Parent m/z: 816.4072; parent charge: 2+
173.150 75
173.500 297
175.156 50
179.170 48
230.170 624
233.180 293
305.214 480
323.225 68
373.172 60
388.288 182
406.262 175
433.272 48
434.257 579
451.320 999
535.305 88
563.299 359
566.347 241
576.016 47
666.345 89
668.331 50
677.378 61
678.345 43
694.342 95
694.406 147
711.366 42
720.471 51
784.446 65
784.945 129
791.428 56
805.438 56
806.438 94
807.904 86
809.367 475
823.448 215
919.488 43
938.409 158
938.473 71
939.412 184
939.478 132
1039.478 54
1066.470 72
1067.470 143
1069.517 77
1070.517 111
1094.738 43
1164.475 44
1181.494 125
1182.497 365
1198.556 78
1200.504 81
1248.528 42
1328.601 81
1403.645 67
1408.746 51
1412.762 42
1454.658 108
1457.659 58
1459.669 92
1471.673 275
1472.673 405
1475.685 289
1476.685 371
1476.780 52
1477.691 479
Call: [+304.2071]-EEMDEQDK[+304.2071]
ID confidence: high, 99%
Mods: a TMTpro tag on the N-terminus and a TMTpro tag on K8
Molecular formula: C55[13C]14H112N12[15N]4O26S
Calculated monoisotopic mass: 1630.8005 Da
Explained intensity: 46%
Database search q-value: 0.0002
Order taken from the database: none
Identified fragments:
| m/z | ion |
|---|---|
| 451.320 | y1 |
| 566.347 | y2 |
| 694.406 | y3 |
| 823.448 | y4 |
| 938.473 | y5 |
| 1069.517 | y6 |
| 1198.556 | y7 |
| 434.257 | b1 |
| 563.299 | b2 |
| 694.342 | b3 |
| 809.367 | b4 |
| 938.409 | b5 |
| 1066.470 | b6 |
| 1181.494 | b7 |
| 677.378 | y3-NH3 |
| 805.438 | y4-H2O |
| 1164.475 | b7-NH3 |
| 406.262 | a1 |
| 535.305 | a2 |
| 666.345 | a3 |
| 305.214 | tag ion |
| 939.412 | b5 isotope |

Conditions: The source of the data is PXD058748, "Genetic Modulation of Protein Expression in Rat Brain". The sample was taken from Rattus norvegicus. Recorded for this sample: material: whole brain. Protease: trypsin. Instrument and fragmentation method: Orbitrap Fusion, HCD.